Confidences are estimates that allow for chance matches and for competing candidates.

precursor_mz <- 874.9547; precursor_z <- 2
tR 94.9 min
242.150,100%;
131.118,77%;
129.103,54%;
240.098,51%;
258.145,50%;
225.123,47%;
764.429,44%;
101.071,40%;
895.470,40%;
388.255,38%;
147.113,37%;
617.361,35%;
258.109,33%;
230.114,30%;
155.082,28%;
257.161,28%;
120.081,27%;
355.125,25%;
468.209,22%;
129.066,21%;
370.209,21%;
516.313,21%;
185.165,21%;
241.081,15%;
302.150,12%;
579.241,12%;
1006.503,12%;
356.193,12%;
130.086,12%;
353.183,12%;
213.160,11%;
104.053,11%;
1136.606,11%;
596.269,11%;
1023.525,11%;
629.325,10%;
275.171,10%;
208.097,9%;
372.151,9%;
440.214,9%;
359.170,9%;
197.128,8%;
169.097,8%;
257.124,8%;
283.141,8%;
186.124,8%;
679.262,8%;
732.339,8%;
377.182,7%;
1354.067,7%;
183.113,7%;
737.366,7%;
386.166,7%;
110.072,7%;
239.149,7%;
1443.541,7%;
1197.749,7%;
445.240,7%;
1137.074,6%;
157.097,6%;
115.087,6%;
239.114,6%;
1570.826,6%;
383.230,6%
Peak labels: 147.113 = y1 | 275.171 = y2 | 388.255 = y3 | 516.313 = y4 | 617.361 = y5 | 764.429 = y6 | 895.470 = y7 | 1023.525 = y8 | 1136.606 = y9 | 242.150 = b2 | 370.209 = b3 | 129.103 = y1-18 | 130.086 = y1-17 | 257.161 = y2-18 | 258.145 = y2-17 | 1006.503 = y8-17 | 225.123 = b2-17 | 353.183 = b3-17 | 596.269 = b5-17 | 230.114 = TQ internal | 240.098 = QE-18 internal | 257.124 = QQ internal | 258.109 = QE internal | 356.193 = NLQ internal | 359.170 = FTQ-18 internal | 372.151 = QEN internal | 377.182 = FTQ internal | 386.166 = QQE internal | 101.071 = immonium Q | 104.053 = immonium M | 120.081 = immonium F
Ranked matches:
1) LQQENLQMFTQLQK 99%
Elemental formula: C76H125N21O24S
Monoisotopic mass: 1747.8927 Da
Matched intensity: 67%
Bond coverage: 11 of 13
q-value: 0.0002
Species: Mus musculus
Order not fixed by the main ion series: L1-Q2, E4-N5

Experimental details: Sample species: Mus musculus. The sample was digested using trypsin. Fragmentation = HCD.